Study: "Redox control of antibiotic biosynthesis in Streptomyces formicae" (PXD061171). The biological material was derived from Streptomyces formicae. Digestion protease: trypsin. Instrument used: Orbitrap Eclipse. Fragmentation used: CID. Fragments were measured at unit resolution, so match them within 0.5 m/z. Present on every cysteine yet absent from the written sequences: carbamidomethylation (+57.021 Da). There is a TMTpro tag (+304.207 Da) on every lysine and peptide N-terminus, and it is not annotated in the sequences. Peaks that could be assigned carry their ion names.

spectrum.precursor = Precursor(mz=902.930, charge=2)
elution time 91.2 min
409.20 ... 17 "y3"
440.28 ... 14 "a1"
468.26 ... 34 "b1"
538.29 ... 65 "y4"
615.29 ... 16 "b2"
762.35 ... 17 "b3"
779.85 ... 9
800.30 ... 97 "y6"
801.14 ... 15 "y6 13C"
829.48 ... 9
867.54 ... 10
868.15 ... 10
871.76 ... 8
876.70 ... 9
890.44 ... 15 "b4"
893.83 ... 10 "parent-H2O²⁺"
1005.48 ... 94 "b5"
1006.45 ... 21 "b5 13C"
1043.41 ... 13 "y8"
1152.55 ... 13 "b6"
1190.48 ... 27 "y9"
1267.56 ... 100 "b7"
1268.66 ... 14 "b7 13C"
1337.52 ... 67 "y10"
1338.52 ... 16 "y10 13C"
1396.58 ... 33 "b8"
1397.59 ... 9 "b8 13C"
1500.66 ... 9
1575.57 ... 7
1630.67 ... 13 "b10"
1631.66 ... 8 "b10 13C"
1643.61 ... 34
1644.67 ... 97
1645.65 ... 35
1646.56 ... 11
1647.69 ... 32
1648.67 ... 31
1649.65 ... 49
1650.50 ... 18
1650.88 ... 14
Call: YFFQDFDEYAR (0.99)
Chemical formula: C80[13C]7H114N16[15N]2O24
Calculated monoisotopic mass: 1803.8429 Da
Protein: N-acetyltransferase domain-containing protein (KY5_0299c, A0A291Q1D5)
Residues: 199-209